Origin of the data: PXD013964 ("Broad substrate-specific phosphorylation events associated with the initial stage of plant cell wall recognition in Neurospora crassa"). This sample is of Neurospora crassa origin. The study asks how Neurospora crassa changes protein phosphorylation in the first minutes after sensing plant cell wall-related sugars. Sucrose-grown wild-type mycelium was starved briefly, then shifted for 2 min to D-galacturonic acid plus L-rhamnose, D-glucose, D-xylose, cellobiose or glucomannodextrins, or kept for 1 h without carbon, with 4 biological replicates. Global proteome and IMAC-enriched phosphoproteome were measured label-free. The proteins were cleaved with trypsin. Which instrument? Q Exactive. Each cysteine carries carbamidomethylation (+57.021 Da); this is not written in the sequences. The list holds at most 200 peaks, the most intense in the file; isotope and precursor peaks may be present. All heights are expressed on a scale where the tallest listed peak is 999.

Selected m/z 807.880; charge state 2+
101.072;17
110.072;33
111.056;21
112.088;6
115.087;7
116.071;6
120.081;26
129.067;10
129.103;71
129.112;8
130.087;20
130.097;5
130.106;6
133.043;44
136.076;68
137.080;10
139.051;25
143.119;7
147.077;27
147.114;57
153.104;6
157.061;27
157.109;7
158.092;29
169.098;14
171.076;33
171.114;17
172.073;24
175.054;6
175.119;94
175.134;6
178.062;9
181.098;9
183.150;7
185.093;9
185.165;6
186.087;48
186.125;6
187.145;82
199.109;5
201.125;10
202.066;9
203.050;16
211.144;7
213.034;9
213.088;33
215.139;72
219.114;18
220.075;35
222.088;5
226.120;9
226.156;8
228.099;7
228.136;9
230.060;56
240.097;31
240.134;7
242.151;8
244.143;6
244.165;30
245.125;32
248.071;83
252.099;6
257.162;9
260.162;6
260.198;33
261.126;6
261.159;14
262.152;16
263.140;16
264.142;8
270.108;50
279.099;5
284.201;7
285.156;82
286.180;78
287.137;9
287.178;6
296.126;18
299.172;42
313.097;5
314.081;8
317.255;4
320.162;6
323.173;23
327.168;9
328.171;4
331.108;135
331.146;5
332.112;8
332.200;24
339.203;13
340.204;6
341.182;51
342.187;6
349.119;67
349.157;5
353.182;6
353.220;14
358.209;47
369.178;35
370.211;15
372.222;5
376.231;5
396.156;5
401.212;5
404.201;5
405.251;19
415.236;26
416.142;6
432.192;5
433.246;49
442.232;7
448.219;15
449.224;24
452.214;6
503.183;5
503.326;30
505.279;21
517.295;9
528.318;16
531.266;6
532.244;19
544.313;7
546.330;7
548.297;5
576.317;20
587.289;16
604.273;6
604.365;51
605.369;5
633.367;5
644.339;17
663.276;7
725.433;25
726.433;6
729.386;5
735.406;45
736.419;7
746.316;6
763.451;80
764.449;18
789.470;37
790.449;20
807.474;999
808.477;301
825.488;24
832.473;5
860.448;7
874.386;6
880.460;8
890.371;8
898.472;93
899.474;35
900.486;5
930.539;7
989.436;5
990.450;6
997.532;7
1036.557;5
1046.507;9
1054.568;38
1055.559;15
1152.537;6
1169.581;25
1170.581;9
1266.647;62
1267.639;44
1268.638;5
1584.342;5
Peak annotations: 147.114 [y1 +K]; 260.198 [y2 +L]; 503.326 [y5 +GSV]; 604.365 [y6 +T]; 735.406 [y7 +M]; 898.472 [y8 +Y]; 997.532 [y9 +V]; 1054.568 [y10 +G]; 1169.581 [y11 +D]; 1266.647 [y12 +P]; 248.071 [b2 +CS]; 349.119 [b3 +T]; 129.103 [y1-H2O]; 130.087 [y1-NH3]; 880.460 [y8-H2O]; 1036.557 [y10-H2O]; 230.060 [b2-H2O]; 331.108 [b3-H2O]; 133.043 [a1]; 220.075 [a2]; 270.108 [PDG internal]; 320.162 [GVY internal]; 369.178 [PDGV internal]; 532.244 [PDGVY internal]; 136.076 [Imm-Y]; 137.080 [Imm-Y 13C]; 332.112 [b3-H2O 13C]; 605.369 [y6 13C]; 899.474 [y8 13C]; 1170.581 [y11 13C]
Shortlist:
1. CSTPDGVYMTGSVLK 99%
Chemical formula: C68H111N17O24S2 | Explained intensity: 25% | Bond coverage: 11 of 14 | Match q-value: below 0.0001 | Organism: Neurospora crassa